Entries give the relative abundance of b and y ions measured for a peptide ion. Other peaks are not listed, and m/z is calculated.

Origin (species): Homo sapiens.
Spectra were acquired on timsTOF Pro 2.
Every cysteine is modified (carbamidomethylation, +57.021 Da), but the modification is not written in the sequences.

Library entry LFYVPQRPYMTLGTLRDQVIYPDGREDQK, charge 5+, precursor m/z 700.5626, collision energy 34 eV
261.160|44 = b2
275.171|39 = y2
366.685|48 = y6++
424.223|26 = b3
452.756|68 = b7++
472.725|74 = y8++
610.799|100 = y10++
732.363|54 = y6
834.434|45 = b14++
944.443|38 = y8
995.503|40 = y17++
1102.569|43 = y19++
1107.506|4 = y9
1168.089|41 = y20++

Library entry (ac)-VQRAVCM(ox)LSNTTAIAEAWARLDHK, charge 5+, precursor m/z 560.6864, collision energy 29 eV
284.172|32 = y2
399.199|57 = y3
463.254|48 = y7++
498.772|45 = y8++
512.283|35 = y4
563.294|45 = y9++
598.812|100 = y10++
655.354|57 = y11++
659.816|12 = b11++
668.384|15 = y5
690.873|32 = y12++
739.421|51 = y6
741.397|40 = y13++
925.500|19 = y7
996.537|29 = y8

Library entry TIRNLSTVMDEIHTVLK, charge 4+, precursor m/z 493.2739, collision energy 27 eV
260.197|33 = y2
299.687|100 = b5++
355.732|84 = y6++
371.240|39 = b3
393.727|68 = b7++
443.261|92 = b8++
460.313|48 = y4
477.766|12 = y8++
485.283|70 = b4
543.287|62 = y9++
592.821|65 = y10++
597.372|59 = y5
598.367|55 = b5
643.345|58 = y11++
685.399|33 = b6
686.861|48 = y12++
687.358|36 = b12++
710.456|29 = y6
743.403|39 = y13++
786.447|43 = b7
839.499|54 = y7
885.515|52 = b8
954.525|28 = y8
1085.566|49 = y9

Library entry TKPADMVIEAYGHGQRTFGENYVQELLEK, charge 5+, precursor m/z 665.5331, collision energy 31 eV
230.150|48 = b2
257.137|62 = b5++
380.216|35 = y6++
389.239|45 = y3
493.255|61 = b9++
502.324|31 = y4
513.267|34 = b5
631.366|33 = y5
644.307|61 = b6
661.335|62 = y11++
743.376|43 = b7
759.425|100 = y6
858.493|41 = y7
863.444|48 = y14++
927.473|41 = y15++
928.460|9 = b17++
955.984|39 = y16++
1030.505|34 = b19++
1152.047|59 = b21++
1170.074|44 = y20++

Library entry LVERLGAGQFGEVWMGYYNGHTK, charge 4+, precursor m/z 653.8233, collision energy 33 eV
441.709|73 = y7++
442.241|28 = y4
556.284|100 = y5
628.779|45 = y10++
629.333|56 = b12++
668.409|44 = b6
719.347|46 = y6
739.446|27 = b7
796.468|38 = b8
924.526|41 = b9
939.432|53 = y8
947.469|53 = b17++
1070.472|74 = y9
1071.595|26 = b10
1256.552|19 = y10
1257.659|28 = b12

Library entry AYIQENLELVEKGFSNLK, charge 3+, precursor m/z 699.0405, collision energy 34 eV
235.108|27 = b2
260.197|18 = y2
348.192|28 = b3
461.272|26 = y4
476.250|22 = b4
511.287|29 = y9++
605.293|13 = b5
608.340|23 = y5
632.351|28 = y11++
665.362|21 = y6
688.893|26 = y12++
745.914|23 = y13++
793.457|11 = y7
810.436|100 = y14++
832.420|30 = b7
874.465|65 = y15++
922.499|43 = y8
931.007|48 = y16++
1012.539|14 = y17++
1021.568|22 = y9
1134.652|14 = y10
1173.615|25 = b10
1263.694|6 = y11
1619.864|14 = y14

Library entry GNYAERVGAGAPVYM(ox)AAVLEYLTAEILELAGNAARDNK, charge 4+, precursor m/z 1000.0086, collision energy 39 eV
621.815|87 = b13++
703.347|54 = b14++
776.864|66 = b15++
790.384|58 = b7
792.921|82 = y15++
812.383|84 = b16++
847.901|63 = b17++
897.436|50 = b18++
953.978|100 = b19++
981.518|51 = y18++
1018.499|70 = b20++
1046.039|86 = y19++
1046.501|61 = b11
1102.582|52 = y20++
1152.116|65 = y21++
1187.634|52 = y22++
1207.096|61 = b23++
1223.153|80 = y23++
1242.615|6 = b24++
1242.623|7 = b13
1271.670|52 = y12
1296.671|56 = y24++
1513.797|24 = y14